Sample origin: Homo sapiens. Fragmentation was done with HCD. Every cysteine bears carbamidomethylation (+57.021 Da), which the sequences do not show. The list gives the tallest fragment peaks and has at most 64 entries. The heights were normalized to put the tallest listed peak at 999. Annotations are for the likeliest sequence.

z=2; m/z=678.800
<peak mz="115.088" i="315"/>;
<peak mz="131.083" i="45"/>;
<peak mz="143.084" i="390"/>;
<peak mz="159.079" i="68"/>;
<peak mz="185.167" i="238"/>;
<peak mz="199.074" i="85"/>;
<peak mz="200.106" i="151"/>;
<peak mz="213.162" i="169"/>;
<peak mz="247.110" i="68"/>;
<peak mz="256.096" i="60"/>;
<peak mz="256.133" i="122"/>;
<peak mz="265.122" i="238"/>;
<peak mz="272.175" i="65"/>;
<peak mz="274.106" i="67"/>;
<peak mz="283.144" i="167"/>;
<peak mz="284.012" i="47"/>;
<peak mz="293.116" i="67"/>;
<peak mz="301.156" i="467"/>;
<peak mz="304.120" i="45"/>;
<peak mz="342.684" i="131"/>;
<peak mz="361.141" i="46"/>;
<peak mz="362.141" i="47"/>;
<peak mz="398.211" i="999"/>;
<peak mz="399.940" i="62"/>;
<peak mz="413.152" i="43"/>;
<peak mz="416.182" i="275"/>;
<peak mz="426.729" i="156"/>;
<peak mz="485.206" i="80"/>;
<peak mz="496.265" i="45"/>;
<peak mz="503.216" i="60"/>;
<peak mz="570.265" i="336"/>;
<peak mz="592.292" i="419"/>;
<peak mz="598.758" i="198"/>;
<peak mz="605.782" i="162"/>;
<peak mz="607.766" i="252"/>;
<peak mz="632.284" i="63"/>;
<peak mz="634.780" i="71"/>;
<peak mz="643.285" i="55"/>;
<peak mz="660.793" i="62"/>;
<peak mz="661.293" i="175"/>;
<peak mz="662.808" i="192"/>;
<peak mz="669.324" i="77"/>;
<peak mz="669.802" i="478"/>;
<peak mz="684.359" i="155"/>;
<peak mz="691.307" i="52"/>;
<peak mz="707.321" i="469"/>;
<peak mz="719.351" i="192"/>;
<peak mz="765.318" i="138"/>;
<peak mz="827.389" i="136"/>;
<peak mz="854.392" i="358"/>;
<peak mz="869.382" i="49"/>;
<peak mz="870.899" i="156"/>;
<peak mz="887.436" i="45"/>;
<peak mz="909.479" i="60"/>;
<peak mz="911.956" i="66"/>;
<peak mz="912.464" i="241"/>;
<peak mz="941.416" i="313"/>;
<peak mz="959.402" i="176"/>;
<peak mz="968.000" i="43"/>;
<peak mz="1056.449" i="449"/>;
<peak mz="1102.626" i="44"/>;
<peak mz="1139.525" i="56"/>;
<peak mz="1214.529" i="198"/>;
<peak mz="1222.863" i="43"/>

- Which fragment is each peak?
  115.088: a2
131.083: int(GT-28)
143.084: b2
159.079: int(GT)
200.106: b3
256.096: int(GTD-18)
274.106: int(GTD)
283.144: b4-18
301.156: b4
304.120: int(TDS)
361.141: int(GTDS)
398.211: y4
416.182: b5
485.206: b6-18
503.216: b6
592.292: y6
598.758: y12-18(2+)
607.766: y12(2+)
632.284: b13-18(2+)
634.780: y13-17(2+)
643.285: y13(2+)
669.802: prec-18(2+)
707.321: y7
765.318: b8
854.392: y8
941.416: y9
959.402: b10
1056.449: b11
1214.529: y12

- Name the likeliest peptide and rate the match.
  {"AAGTDSFN(+0.98)GHPPQG": "99%"}

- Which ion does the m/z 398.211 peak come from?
  Identity of m/z 398.211: y4 - the last 4 residues (PPQG), charge 1+.

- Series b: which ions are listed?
  b2, b3, b4, b5, b6, b8, b10 and b11.